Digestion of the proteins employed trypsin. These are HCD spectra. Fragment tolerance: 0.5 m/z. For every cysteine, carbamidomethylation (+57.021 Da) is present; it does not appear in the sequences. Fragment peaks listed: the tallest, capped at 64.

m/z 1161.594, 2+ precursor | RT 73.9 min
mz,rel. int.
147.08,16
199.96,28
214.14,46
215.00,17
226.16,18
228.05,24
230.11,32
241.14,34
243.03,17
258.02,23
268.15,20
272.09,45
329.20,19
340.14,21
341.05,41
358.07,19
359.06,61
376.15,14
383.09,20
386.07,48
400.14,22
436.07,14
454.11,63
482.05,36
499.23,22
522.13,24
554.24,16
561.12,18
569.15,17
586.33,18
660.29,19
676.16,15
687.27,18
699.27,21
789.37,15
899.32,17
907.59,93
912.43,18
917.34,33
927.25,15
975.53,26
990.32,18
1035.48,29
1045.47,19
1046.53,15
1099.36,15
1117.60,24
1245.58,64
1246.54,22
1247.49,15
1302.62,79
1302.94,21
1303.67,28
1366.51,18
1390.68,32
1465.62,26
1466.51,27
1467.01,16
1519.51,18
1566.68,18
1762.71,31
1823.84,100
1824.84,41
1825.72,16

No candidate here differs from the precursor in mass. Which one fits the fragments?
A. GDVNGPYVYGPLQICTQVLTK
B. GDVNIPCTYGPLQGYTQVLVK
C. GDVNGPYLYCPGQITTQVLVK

B

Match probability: 99%
Interpreted peaks: {"147.08": "y1", "359.06": "y3", "586.33": "y5", "687.27": "y6", "907.59": "y8", "1035.48": "y9", "1245.58": "y11", "1302.62": "y12", "1465.62": "y13", "1566.68": "y14", "1823.84": "y16", "912.43": "y16^2", "272.09": "b3", "386.07": "b4", "499.23": "b5", "228.05": "y2-H2O", "482.05": "b5-NH3", "358.07": "a4", "1246.54": "y11 isotope", "1466.51": "y13 isotope", "1824.84": "y16 isotope"}